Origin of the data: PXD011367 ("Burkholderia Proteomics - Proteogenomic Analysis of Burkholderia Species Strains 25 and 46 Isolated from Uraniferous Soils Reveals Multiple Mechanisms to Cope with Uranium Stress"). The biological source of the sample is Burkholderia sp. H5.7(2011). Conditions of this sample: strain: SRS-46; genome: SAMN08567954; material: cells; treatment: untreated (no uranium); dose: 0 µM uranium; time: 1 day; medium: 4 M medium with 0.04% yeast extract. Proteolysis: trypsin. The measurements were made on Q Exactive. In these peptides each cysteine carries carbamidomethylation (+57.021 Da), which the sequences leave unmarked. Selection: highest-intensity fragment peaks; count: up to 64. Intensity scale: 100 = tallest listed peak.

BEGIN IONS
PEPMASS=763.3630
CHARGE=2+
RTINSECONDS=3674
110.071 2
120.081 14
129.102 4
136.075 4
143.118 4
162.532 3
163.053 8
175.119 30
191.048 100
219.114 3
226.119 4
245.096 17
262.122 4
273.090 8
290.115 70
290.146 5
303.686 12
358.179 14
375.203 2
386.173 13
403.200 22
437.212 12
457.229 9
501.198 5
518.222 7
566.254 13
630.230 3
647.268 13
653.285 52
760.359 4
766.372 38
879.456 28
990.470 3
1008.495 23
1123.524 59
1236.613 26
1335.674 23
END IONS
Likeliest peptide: (+43.01)-M(+15.99)VLDELISEFDR, 90%
Mass error: -1.0 ppm; Backbone bonds with an ion: 11 of 11; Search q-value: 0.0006
Peak assignments: immonium F 120.08 | a1+ 163.05 | y1+ 175.12 | b1+ 191.05 | b2-CH4SO+ 226.12 | a2+ 262.12 | b2+ 290.12 | y2+ 290.15 | a3+ 375.20 | b3+ 403.20 | y3+ 437.21 | VLDE internal 457.23 | b4+ 518.22 | y4+ 566.25 | b5+ 647.27 | y5+ 653.29 | b6+ 760.36 | y6+ 766.37 | y7+ 879.46 | y8+ 1008.50 | y9+ 1123.52 | y10+ 1236.61 | y11+ 1335.67